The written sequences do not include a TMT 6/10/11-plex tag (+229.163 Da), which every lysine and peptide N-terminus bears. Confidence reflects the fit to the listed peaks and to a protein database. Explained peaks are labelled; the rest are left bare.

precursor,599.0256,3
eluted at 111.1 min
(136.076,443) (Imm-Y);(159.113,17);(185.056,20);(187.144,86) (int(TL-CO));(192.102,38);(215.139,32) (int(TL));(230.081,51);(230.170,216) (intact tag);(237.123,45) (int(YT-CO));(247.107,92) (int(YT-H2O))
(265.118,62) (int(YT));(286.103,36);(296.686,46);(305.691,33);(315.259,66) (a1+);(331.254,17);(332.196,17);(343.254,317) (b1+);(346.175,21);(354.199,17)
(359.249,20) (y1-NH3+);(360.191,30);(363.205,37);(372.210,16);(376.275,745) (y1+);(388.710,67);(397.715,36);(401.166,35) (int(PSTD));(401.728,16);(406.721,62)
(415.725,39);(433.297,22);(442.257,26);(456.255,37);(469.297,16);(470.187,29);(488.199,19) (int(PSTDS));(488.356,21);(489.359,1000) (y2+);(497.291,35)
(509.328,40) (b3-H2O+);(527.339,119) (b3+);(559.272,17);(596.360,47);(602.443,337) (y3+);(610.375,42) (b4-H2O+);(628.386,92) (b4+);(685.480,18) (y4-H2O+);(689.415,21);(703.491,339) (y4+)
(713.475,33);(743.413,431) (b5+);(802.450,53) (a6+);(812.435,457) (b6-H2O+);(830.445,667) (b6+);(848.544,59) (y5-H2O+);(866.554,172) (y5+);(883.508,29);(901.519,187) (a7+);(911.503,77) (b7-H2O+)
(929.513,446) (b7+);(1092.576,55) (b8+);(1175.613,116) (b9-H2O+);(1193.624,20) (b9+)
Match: LPSTDSVYTLLK - confident, 99%
PTMs: only the fixed ones | Molecular formula: C77[13C]8H141N15[15N]2O24 | Theoretical neutral mass: 1794.0544 Da | Mass error: +0.3 ppm | Share of listed intensity explained: 88% | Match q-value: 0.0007 | Source protein: BcDNA.GH08860 (Tps1, Q9Y119) | Observed mass: 1794.055 Da | Order not fixed by the main ion series: P2-S3

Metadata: Sample: Drosophila melanogaster. Conditions of this sample: run type: fraction series; strain: w1118; material: thorax (skeletal muscle), male; mixed conditions: age 1 week and 8 weeks; fraction: 7. Enzyme: trypsin. The spectra come from Orbitrap Fusion, and fragmentation was by HCD.